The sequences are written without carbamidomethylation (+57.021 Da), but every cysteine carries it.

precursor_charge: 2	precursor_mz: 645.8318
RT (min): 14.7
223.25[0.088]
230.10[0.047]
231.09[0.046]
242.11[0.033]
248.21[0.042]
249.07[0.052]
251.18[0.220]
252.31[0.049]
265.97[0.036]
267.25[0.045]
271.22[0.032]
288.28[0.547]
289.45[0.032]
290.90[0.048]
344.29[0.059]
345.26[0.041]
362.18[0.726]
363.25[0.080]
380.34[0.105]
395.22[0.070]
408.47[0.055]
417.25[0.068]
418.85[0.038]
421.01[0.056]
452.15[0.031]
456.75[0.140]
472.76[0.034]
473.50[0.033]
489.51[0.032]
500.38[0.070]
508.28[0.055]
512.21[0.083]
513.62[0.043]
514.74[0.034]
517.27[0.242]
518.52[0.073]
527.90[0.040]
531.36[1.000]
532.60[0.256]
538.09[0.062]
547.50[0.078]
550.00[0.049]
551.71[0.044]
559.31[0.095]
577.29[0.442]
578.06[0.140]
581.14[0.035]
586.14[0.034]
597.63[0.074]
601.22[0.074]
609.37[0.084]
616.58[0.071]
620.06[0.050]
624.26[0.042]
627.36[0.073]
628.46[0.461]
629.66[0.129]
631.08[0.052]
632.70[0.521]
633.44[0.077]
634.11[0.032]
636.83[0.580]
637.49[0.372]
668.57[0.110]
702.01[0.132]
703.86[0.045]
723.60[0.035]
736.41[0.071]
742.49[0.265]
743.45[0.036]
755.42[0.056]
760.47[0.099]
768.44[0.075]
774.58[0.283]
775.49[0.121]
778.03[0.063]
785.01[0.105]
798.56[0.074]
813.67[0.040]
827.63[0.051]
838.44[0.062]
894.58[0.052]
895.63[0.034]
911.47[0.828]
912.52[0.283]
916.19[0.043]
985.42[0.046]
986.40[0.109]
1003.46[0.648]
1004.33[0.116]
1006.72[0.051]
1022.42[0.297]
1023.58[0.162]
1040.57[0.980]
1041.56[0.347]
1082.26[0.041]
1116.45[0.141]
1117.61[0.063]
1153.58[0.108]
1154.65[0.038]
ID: HLEHKDNELR
Chance of being right: 99%
Also possible: nothing close
Explained intensity: 58%; Bond coverage: 8 of 9; Source protein: Structural maintenance of chromosomes protein 5 (SMC5, Q8IY18); Residues: 682-691; Protein's organism: Homo sapiens; Residues whose order the peaks leave open: K5-D6
Fragment annotation: y2 = 288.28 | y3 = 417.25 | y4 = 531.36 | y6 = 774.58 | y7 = 911.47 | y8 = 1040.57 | y9 = 1153.58 | y9^2 = 577.29 | b2 = 251.18 | b3 = 380.34 | b4 = 517.27 | b6 = 760.47 | b8 = 1003.46 | b9 = 1116.45 | y2-17 = 271.22 | b3-18 = 362.18 | b5-18 = 627.36 | b8-18 = 985.42 | b8-17 = 986.40 | a2 = 223.25 | precursor-18^2 = 636.83 | b3-18 isotope = 363.25 | y6 isotope = 775.49 | y7 isotope = 912.52 | b8 isotope = 1004.33 | y8 isotope = 1041.56 | b9 isotope = 1117.61 | y9 isotope = 1154.65

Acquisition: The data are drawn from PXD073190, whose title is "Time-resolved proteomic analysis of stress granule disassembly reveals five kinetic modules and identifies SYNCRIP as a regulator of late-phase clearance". The biological source of the sample is Homo sapiens. Sample conditions: strain: HEK293T; material: stress granule cores (cells); genotype: Halo-FLAG-G3BP1 expression; treatment: sodium arsenite stress then recovery, VL1 UV crosslinking; dose: 300 µM arsenite, 30 min; extract: anti-FLAG immunoprecipitation of G3BP1-proximal proteins. The sample was digested using trypsin. Fragmentation was carried out by CID, with LTQ Orbitrap as the instrument. MS2 resolution: low (0.5 m/z tolerance).